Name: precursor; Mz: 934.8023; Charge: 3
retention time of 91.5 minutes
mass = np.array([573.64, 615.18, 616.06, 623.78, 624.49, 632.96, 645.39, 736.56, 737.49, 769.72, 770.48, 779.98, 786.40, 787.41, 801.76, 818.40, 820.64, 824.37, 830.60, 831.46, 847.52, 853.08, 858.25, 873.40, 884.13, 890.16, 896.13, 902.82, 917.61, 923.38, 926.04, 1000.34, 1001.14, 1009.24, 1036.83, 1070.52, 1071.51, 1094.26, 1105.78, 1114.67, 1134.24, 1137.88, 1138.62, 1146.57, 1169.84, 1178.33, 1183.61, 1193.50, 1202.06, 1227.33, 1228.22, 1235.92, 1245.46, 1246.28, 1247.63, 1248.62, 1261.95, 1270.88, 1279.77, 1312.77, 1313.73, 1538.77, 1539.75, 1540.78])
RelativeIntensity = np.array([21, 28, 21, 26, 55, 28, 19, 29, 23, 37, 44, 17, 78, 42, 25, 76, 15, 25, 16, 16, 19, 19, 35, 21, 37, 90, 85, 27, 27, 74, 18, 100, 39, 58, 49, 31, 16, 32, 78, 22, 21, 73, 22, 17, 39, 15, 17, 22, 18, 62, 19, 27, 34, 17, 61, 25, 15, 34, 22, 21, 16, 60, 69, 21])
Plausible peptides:
- QGGASQSDK[TMTpro]TPEELFHPLGADSQV (confidence 0.99)
Modified residues: a TMTpro tag on K9
Formula: C114[13C]7H189N31[15N]2O43
Intensity explained: 42%
Bond coverage: 16 of 23
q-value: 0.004
Protein: Solute carrier family 2, facilitated glucose transporter member 1 (Slc2a1, P11167)
Protein positions: 469-492
Species: Rattus norvegicus
Order taken from the database: Q1-G2, G3-A4, P11-E12, P17-A20, S22-Q23
Interpreted peaks:
786.40: y8
923.38: y9
1070.52: y10
1183.61: y11
1312.77: y12
1538.77: y14
769.72: y14 2+
820.64: y15 2+
1036.83: y16 2+
1094.26: y17 2+
1137.88: y18 2+
1202.06: y19 2+
1245.46: y20 2+
830.60: y20 3+
873.40: y22 3+
632.96: b10 2+
1009.24: b16 2+
1178.33: b20 2+
1235.92: b21 2+
896.13: b23 3+
1146.57: b9-NH3
787.41: y8 iso1
1071.51: y10 iso1
1313.73: y12 iso1
1539.75: y14 iso1

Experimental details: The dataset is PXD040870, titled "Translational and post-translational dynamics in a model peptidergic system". The analysed material came from Rattus norvegicus. Proteome and phosphoproteome of rat supraoptic nucleus (neuronal cell bodies) and neurointermediate lobe (axonal terminals) were compared between control rats and rats water-deprived for 48 hours. Samples were TMTpro 16-plex labelled, pooled and fractionated by high pH reversed-phase chromatography before LC-MS/MS. Experimental condition: strain: Sprague Dawley; material: supraoptic nucleus (neuronal cell bodies); group: treatments mixed within TMT plex: control and 48 h water deprivation; fraction: 13. enzyme=trypsin. For these measurements the instrument was Orbitrap Fusion Lumos and fragmentation was done by CID. MS2 resolution: low (0.5 m/z tolerance).